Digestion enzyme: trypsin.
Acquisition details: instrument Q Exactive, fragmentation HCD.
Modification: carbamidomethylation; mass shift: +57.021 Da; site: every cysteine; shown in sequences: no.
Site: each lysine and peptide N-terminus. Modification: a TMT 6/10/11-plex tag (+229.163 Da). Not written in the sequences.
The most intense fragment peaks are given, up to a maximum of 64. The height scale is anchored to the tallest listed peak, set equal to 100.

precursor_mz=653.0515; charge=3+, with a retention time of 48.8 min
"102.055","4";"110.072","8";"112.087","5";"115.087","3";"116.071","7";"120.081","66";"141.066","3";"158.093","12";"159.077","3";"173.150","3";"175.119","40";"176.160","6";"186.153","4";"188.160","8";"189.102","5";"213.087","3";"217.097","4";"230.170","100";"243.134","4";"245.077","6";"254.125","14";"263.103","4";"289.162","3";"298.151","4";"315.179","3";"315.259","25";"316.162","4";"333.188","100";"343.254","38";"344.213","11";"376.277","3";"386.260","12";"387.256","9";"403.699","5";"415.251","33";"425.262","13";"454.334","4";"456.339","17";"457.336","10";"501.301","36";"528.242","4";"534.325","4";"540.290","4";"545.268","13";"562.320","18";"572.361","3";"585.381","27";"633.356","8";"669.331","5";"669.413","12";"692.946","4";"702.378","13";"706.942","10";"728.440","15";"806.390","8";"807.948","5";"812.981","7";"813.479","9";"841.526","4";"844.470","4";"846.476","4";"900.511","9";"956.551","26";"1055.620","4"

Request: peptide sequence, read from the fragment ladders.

The precursor's neutral mass is 1956.133 Da, given m/z 653.0515 and charge 3+.

We read the y series from the C-terminus, starting from water plus a proton (19.018):
y1 175.119: +156.101 = R
y3 333.188: +158.069 = possibly A + S, or G + T (order not shown)
y5 545.268: +212.080 = possibly D + P (order not shown)
Subtract the last y ion from the whole peptide (MH+): 1411.87 = a gap, not read here

b ladder (N-terminus first), start = proton (1.007):
b1 343.254: +342.247 = L/I with the terminal +229.16
b2 456.339: +113.085 = L/I
b3 585.381: +129.042 = E
b4 728.440: +143.059 = E(+14.02)
b5 841.526: +113.086 = L/I
b6 956.551: +115.025 = D
b7 1055.620: +99.069 = V

The complement of y 545.268 lies 357.26 from b 1055.620: K(+229.16)

Result: LLEE(me)LDVK<212.080><158.069>R, incomplete where a mass is shown. Any L could be I.

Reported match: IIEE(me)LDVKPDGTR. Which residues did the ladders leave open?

PD weighs 212.080, for the gap of 212.080.
GT weighs 158.069, for the gap of 158.069.
Whole peptide: calculated 1956.130 Da, measured 1956.133.

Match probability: 90%
Peak identities: 230.170 [whole tag] | 333.188 [y3] | 175.119 [y1] | 343.254 [b1] | 501.301 [y7++] | 585.381 [b3] | 956.551 [b6] | 315.259 [a1] | 456.339 [b2] | 728.440 [b4] | 545.268 [y5] | 158.093 [y1-NH3] | 669.413 [internal-DVKP] | 706.942 [b8++] | 457.336 [internal-VK] | 813.479 [b10++ isotope] | 812.981 [b10++] | 112.087 [R-NH3 immonium] | 807.948 [y12++] | 841.526 [b5] | 1055.620 [b7] | 102.055 [E immonium] | 316.162 [y3-NH3] | 528.242 [y5-NH3] | 243.134 [internal-IE] | 572.361 [internal-DVK] | 141.066 [internal-GT-H2O] | 213.087 [internal-PD] | 315.179 [y3-H2O] | 159.077 [internal-GT]